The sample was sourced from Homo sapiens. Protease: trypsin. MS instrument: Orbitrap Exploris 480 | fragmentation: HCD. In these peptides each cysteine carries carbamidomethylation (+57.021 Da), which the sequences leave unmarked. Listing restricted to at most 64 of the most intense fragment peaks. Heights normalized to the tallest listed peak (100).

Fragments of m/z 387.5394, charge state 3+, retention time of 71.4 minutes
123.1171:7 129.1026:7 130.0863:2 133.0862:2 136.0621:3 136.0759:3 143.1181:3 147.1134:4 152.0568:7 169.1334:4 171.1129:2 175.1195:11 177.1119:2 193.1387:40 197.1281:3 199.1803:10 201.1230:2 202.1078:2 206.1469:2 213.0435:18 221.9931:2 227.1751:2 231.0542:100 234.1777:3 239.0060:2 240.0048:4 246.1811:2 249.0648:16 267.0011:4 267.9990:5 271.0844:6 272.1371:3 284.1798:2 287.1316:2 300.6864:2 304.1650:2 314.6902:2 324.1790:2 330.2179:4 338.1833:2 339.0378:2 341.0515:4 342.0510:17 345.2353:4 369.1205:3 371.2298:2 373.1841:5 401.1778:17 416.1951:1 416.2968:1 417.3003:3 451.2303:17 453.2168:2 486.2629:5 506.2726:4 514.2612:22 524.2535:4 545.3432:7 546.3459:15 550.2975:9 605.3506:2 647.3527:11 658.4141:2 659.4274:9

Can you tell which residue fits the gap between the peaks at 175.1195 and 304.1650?
The interval measures 129.0455 and matches glutamate (E), residue mass 129.0426.

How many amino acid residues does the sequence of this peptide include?
9 residues in total.

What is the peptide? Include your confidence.
RDELPVFER - 0.99

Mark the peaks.
y1 = 175.12; y2 = 304.17; y3 = 451.23; y4 = 550.30; y5 = 647.35; y5^2 = 324.18; b2 = 272.14; b3 = 401.18; b4 = 514.26; y2-17 = 287.13; a3 = 373.18

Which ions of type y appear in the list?
y1, y2, y3, y4 and y5.

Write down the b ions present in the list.
b2, b3 and b4.